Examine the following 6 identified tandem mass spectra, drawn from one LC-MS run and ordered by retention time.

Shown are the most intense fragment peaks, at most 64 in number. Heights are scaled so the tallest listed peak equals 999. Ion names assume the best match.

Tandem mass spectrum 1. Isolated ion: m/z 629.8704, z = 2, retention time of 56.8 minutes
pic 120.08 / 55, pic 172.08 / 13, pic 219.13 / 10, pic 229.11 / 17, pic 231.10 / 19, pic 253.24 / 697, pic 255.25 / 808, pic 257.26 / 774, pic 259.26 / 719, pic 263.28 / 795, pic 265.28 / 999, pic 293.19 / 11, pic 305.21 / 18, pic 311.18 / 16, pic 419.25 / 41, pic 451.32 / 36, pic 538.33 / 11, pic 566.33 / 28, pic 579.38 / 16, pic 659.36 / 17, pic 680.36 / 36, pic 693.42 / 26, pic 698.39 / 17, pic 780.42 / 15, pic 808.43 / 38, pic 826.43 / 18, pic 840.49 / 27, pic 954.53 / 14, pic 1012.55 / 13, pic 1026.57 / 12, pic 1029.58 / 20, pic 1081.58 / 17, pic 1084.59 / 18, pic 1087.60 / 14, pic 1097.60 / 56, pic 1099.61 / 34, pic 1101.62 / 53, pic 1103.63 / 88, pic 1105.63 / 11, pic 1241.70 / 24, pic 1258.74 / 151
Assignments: 120.08 [immonium F] | 305.21 [cleaved tag] | 419.25 [b2] | 451.32 [y1] | 538.33 [a3] | 566.33 [b3] | 579.38 [y2] | 680.36 [b5] | 693.42 [y4] | 808.43 [b6] | 840.49 [y5] | 1258.74 [precursor]
Sequences that fit:
1. [+304.2071]-GGFGGQK[+304.2071] [fairly confident, 90%]

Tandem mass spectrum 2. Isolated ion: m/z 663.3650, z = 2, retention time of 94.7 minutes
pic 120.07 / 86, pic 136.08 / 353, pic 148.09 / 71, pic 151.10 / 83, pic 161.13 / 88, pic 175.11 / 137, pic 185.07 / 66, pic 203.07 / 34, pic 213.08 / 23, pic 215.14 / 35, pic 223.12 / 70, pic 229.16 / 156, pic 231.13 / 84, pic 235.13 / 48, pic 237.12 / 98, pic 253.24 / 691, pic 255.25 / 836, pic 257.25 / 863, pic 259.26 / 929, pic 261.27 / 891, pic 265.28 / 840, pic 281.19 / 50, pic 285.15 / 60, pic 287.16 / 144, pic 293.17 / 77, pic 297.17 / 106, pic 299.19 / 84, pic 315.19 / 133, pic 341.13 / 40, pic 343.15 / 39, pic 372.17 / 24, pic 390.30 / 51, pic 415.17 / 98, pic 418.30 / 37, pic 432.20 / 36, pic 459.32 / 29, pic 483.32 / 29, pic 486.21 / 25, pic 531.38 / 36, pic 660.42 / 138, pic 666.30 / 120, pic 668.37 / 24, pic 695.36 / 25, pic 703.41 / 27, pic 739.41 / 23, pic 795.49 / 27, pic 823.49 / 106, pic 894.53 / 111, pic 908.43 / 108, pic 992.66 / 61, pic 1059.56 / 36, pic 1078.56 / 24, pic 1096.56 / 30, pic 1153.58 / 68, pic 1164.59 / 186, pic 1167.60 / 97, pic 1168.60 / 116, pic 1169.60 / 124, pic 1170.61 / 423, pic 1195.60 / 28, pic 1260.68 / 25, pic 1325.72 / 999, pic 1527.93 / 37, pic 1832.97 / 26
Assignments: 136.08 [immonium Y] | 390.30 [a1] | 415.17 [y3-NH3] | 418.30 [b1] | 432.20 [y3] | 486.21 [y4-NH3] | 531.38 [b2] | 660.42 [b3] | 666.30 [y5] | 795.49 [a4] | 823.49 [b4] | 894.53 [b5] | 908.43 [y7] | 1325.72 [precursor]
Sequences that fit:
1. [+304.2071]-ILEYAPC[+57.0215]R [fairly confident, 90%]

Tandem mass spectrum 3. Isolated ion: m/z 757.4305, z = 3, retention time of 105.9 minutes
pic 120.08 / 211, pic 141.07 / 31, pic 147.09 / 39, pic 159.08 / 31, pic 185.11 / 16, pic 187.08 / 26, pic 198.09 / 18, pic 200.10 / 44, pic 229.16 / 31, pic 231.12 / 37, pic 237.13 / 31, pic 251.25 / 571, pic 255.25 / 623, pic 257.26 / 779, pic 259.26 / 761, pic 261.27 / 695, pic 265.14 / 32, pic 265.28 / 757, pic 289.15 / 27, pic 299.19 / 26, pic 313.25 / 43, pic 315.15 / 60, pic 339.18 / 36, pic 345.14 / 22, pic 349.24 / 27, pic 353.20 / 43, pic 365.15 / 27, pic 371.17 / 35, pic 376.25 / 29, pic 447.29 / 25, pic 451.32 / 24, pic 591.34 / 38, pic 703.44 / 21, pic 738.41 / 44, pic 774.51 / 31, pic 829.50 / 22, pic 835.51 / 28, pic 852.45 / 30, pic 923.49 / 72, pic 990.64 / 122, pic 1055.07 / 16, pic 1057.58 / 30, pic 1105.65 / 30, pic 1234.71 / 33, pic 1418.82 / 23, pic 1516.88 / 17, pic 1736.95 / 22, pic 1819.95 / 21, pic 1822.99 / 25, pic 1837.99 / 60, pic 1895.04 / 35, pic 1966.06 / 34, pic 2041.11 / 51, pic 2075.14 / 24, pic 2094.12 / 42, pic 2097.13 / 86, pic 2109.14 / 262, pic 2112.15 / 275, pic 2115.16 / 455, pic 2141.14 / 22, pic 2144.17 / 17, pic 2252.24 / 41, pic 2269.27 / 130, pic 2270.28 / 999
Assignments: 120.08 [immonium F] | 376.25 [b1] | 447.29 [b2] | 451.32 [y1] | 591.34 [b4] | 738.41 [b5] | 774.51 [y4-NH3] | 852.45 [b6] | 923.49 [b7] | 990.64 [y6] | 1105.65 [y7] | 1234.71 [y8] | 1418.82 [y10] | 1736.95 [y13] | 1819.95 [b15] | 1895.04 [y15] | 2270.28 [precursor]
Sequences that fit:
1. [+304.2071]-AASGFNAIEDAQALRK[+304.2071] [fairly confident, 90%]

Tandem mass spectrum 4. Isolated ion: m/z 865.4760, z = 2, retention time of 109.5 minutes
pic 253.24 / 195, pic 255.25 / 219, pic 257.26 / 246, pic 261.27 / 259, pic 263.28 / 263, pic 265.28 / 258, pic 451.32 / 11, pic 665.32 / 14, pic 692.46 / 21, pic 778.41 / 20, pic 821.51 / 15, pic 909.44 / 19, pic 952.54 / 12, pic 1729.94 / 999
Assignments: 451.32 [y1] | 665.32 [b3] | 692.46 [y3] | 778.41 [b4] | 821.51 [y4] | 909.44 [b5] | 952.54 [y5] | 1729.94 [precursor]
Sequences that fit:
1. [+304.2071]-C[+57.0215]EALMEQLK[+304.2071] [fairly confident, 90%]

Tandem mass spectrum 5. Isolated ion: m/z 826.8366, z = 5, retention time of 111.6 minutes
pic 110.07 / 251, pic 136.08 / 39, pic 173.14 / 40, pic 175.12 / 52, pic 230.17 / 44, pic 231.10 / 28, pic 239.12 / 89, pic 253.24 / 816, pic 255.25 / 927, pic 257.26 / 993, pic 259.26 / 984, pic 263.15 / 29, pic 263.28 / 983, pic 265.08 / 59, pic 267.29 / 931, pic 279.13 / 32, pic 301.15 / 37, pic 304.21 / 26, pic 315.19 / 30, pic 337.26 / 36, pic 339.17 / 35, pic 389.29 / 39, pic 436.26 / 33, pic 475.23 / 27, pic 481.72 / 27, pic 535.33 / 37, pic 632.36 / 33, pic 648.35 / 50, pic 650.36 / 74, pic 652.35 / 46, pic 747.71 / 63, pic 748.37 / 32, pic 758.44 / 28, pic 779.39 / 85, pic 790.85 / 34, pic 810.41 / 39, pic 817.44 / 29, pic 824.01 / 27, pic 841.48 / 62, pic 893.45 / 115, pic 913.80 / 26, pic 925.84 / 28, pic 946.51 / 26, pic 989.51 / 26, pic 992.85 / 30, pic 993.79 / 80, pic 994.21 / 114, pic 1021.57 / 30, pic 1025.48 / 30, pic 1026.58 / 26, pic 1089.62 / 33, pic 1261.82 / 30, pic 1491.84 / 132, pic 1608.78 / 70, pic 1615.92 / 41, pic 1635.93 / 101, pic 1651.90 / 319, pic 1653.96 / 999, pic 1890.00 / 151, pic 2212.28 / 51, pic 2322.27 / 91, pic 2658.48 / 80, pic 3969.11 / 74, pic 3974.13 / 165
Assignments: 110.07 [immonium H] | 175.12 [y1] | 304.21 [y2++] | 436.26 [b1] | 535.33 [b2] | 632.36 [y8++] | 650.36 [b3] | 747.71 [b14+++] | 779.39 [b4] | 841.48 [y17+++] | 893.45 [b5] | 1026.58 [y22+++] | 1491.84 [y10] | 1890.00 [y14] | 2322.27 [y15]
Sequences that fit:
1. [+304.2071]-MVDENC[+57.0215]VGFDHTVK[+304.2071]PVSDVELETPTDK[+304.2071]R [fairly confident, 90%]

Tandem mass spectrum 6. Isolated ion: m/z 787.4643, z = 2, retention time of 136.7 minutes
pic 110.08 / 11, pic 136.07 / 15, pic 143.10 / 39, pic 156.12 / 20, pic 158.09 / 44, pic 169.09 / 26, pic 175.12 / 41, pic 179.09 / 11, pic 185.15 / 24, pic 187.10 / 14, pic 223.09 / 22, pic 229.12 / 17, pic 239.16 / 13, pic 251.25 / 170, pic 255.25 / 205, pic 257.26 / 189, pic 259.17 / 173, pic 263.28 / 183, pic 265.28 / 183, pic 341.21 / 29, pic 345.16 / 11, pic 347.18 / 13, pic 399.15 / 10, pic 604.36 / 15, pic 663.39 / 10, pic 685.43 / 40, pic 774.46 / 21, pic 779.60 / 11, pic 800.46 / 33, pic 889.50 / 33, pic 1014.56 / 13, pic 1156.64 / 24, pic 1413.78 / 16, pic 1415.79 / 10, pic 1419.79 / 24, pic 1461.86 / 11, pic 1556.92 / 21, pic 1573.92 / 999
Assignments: 158.09 [y1-NH3] | 175.12 [y1] | 685.43 [y6] | 774.46 [b5] | 800.46 [y7] | 889.50 [b6] | 1014.56 [y9] | 1156.64 [y11] | 1573.92 [precursor]
Sequences that fit:
1. [+304.2071]-LAAVDDINAVLR [fairly confident, 90%]

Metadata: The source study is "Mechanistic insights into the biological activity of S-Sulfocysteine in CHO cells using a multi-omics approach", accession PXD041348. In terms of species, the sample is from Cricetulus griseus. Sample details: run type: fraction series; strain: CHO-K1 GS; material: cells; extract: tryptic peptides, high pH reversed-phase fraction; fraction: fraction 3. Enzyme used for proteolysis: trypsin. Measured on timsTOF Pro.